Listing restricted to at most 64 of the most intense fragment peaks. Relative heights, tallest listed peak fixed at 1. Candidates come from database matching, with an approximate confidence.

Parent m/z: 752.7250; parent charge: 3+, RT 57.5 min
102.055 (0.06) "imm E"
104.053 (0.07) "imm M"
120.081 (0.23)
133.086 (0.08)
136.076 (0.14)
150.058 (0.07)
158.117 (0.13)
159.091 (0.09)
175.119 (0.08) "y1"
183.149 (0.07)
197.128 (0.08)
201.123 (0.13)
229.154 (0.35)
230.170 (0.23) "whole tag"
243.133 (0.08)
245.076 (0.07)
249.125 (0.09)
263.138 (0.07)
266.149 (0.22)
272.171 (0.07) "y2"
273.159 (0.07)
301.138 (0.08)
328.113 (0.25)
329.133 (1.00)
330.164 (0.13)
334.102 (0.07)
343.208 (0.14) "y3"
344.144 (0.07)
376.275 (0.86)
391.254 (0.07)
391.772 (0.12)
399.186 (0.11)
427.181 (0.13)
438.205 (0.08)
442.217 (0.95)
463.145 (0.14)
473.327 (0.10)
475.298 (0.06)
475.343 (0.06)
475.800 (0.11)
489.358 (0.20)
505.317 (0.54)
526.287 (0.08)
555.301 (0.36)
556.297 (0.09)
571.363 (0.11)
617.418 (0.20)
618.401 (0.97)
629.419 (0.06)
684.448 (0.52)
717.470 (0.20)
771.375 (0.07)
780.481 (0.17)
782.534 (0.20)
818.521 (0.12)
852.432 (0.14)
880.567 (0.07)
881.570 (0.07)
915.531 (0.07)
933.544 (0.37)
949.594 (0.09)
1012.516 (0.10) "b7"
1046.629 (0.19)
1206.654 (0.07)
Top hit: (tmt)-DPVQVDEVMEQMLAVAPR
Conf.: toss-up

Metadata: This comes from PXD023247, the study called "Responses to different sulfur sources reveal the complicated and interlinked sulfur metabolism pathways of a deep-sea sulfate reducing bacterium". Sample: Oceanidesulfovibrio marinus. Digestion enzyme: trypsin. Peptides were fragmented with HCD and the spectra were recorded on Q Exactive Plus.